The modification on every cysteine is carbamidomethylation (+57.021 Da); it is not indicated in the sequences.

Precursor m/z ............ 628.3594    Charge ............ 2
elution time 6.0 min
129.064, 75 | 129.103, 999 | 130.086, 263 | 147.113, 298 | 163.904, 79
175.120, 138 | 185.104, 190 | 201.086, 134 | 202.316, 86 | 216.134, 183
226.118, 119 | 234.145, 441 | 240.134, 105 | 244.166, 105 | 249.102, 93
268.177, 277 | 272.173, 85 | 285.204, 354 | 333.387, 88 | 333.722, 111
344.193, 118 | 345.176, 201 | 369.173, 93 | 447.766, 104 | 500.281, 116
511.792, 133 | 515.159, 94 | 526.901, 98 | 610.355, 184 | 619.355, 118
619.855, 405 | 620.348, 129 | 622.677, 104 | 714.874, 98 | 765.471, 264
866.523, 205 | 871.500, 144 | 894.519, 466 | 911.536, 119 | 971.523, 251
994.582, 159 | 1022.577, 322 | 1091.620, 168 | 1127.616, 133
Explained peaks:
y(1) +K 147.11
y(2) +S 234.15
y(9) 971.52
y(10) +R 1127.62
b(2) +KR 285.20
b(7) 765.47
b(8) +E 894.52
b(8)++ 447.77
b(9) +Q 1022.58
b(9)++ 511.79
y(1)-H2O 129.10
y(1)-NH3 130.09
y(2)-H2O 216.13
y(3)-H2O 344.19
y(3)-NH3 345.18
b(2)-NH3 268.18
a(8) 866.52
a(9) 994.58
precursor-H2O++ 619.36
precursor-NH3++ 619.86
int AE 201.09
int PQ 226.12
Possible identities:
#1 KRPQIAAEQSK - 99%
Mods: none
Elemental formula: C53H94N18O17
Monoisotopic mass: 1254.7044 Da
Precursor error: -0.1 ppm
Matched intensity: 70%
Backbone bonds with an ion: 6 of 10
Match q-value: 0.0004
Protein: Synaptotagmin-like protein 2 (SYTL2, Q9HCH5)
Residues the ladder does not order: P3-A7

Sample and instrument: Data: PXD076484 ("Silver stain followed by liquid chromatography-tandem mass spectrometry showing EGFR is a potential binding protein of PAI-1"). The biological source of the sample is Homo sapiens. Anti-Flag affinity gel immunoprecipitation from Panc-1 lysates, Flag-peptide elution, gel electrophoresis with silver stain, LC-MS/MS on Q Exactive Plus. The sample: strain: Panc-1; material: pancreatic ductal adenocarcinoma cells; treatment: pull-down with bait Flag-PAI-1; extract: anti-Flag immunoprecipitate. Proteins were proteolysed with trypsin. MS instrument: Q Exactive Plus | fragmentation: HCD.